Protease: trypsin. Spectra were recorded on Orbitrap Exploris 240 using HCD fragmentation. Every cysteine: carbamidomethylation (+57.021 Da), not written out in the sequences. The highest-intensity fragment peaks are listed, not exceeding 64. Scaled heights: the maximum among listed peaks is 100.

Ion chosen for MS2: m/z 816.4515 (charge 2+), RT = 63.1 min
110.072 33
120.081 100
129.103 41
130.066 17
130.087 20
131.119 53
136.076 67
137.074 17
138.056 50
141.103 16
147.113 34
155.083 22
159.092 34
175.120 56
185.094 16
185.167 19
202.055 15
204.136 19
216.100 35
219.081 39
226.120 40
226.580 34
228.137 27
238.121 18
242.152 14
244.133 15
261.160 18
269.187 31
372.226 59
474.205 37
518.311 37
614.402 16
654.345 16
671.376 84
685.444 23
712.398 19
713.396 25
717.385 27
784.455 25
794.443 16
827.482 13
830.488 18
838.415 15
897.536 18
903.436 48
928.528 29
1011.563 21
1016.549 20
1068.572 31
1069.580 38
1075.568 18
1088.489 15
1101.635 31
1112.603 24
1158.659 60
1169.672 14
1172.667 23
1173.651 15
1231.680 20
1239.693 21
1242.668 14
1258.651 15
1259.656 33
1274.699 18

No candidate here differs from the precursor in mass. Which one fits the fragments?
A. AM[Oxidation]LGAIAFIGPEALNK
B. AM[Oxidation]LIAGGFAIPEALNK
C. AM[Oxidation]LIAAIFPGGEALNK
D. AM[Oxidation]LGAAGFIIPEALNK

Select D (AM[Oxidation]LGAAGFIIPEALNK). b and y ions matched to peaks: 6 for A, 6 for B, 4 for C and 9 for D.

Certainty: 0.99
What each peak is:
ion	m/z
F immonium	120.081
y6	671.376
y1-H2O	129.103
b2	219.081
y1	147.113
y10	1101.635
y7	784.455
y11	1172.667
b2-CH4SO	155.083
y1-NH3	130.087
y8	897.536
y2	261.160
y6-NH3	654.345
b13	1258.651
y2-NH3	244.133
int LGA	242.152